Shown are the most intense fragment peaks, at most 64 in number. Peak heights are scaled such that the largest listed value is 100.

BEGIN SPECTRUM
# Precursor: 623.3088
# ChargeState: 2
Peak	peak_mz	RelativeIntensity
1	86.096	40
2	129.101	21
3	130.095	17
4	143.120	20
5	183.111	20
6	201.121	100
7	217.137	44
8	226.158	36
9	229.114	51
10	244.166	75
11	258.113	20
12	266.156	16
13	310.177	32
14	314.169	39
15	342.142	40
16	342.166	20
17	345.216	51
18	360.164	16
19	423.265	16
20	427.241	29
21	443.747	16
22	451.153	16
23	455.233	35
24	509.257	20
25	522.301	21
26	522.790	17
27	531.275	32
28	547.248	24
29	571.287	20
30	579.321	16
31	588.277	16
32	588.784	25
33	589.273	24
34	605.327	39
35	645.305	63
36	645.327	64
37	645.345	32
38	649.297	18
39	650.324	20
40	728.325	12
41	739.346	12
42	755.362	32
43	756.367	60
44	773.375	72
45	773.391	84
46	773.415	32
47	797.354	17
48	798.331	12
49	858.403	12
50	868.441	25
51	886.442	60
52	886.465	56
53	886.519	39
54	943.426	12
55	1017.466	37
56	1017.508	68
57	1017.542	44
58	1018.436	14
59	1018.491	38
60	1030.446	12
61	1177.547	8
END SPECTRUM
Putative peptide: EVMLQNGETPK
Confidence: 99%
Modifications: none
Elemental formula: C52H88N14O19S
Theoretical neutral mass: 1244.6071 Da
Error: -3.2 ppm
Protein match: Chromodomain-helicase-DNA-binding protein 4 (CHD4, Q14839)
Position in protein: 1671-1681
Precursor neutral mass: 1244.603 Da
Order taken from the database: E1-V2, G7-E8, P10-K11
Labelled peaks: 86.096: imm(L/I), 129.101: y1-H2O, 201.121: a2, 226.158: y2-H2O, 229.114: b2, 244.166: y2, 342.142: b3-H2O, 345.216: y3, 360.164: b3, 455.233: b4-H2O, 509.257: y9^2, 531.275: y5, 645.327: y6, 755.362: y7-H2O, 756.367: y7-NH3, 773.375: y7, 868.441: y8-H2O, 886.465: y8, 1017.508: y9

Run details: Species sampled: Homo sapiens. The sample: material: induced pluripotent stem cells; strain: 32R1-P32. Digestion: trypsin. Instrument used: TripleTOF 5600.